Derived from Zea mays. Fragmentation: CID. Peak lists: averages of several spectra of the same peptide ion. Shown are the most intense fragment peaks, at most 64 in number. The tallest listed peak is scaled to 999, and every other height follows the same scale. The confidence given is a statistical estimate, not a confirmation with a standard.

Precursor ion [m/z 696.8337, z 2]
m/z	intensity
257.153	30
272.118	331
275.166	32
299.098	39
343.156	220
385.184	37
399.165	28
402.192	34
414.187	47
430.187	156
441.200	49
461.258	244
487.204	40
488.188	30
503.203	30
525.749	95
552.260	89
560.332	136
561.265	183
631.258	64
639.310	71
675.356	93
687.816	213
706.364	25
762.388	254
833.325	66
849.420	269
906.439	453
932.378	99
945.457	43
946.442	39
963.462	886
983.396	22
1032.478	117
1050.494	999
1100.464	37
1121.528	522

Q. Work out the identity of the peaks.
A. y2 +QK 275.166; y4 +SV 461.258; y5 +V 560.332; y6 +D 675.356; y7 +S 762.388; y8 +S 849.420; y9 +G 906.439; y10 +G 963.462; y11 +S 1050.494; y11^2 525.749; y12 +A 1121.528; y12^2 561.265; y14^2 +GV 639.310; b3 +N[Deamidated]GV 272.118; b4 +A 343.156; b5 +S 430.187; b6 +G 487.204; b8 +GS 631.258; b10 +SD 833.325; b11 +V 932.378; y2-H2O 257.153; y10-H2O 945.457; y10-NH3 946.442; y11-H2O 1032.478; y12-H2O^2 552.260; b13-H2O 1100.464; a5 402.192; parent-H2O^2 687.816

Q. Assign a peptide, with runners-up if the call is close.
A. N[Deamidated]GVASGGSSDVSVQK (confidence 0.99)

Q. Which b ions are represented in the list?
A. b3, b4, b5, b6, b8, b10 and b11.

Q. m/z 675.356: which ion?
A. The annotation at m/z 675.356 is y6, which stands for the last 6 residues (DVSVQK), charge 1+.

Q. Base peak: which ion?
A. Ion y11 is the peak at m/z 1050.494: the last 11 residues (SGGSSDVSVQK), charge 1+.

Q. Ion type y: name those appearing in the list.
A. y2, y4, y5, y6, y7, y8, y9, y10, y11, y12 and y14.